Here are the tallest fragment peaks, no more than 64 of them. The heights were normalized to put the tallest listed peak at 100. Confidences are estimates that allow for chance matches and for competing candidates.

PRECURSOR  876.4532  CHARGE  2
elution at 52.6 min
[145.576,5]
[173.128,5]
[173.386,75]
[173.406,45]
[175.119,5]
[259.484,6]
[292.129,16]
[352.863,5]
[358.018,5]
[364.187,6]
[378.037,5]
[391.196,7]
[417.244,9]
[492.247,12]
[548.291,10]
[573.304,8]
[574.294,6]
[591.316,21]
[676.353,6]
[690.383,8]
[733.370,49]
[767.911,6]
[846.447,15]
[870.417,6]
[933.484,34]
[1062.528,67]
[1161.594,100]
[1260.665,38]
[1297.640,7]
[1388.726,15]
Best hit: SLYQVVESLGQMLER
Match probability: 99%
Modifications: none | Monoisotopic mass: 1750.8924 Da | Mass error: -0.3 ppm | Cleavages seen: 11 of 14 | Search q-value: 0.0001 | Protein's organism: Ferrimicrobium acidiphilum | Observed mass: 1750.892 Da | Order not fixed by the main ion series: S1-Y3, L13-E14
Peak labels: 173.128 [a2] | 175.119 [y1] | 292.129 [int(YQ)] | 364.187 [b3] | 391.196 [int(YQV)] | 417.244 [y3] | 492.247 [b4] | 548.291 [y4] | 573.304 [b5-18] | 574.294 [b5-17] | 591.316 [b5] | 676.353 [y5] | 690.383 [b6] | 733.370 [y6] | 846.447 [y7] | 933.484 [y8] | 1062.528 [y9] | 1161.594 [y10] | 1260.665 [y11] | 1388.726 [y12]

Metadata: organism=Ferrimicrobium acidiphilum DSM 19497. Sample details: run type: fraction series; strain: DSM 19497; material: cells; fraction: basic reverse phase fraction 05. Protein cleavage by trypsin. Fragmentation was carried out by HCD, with Orbitrap Fusion as the instrument.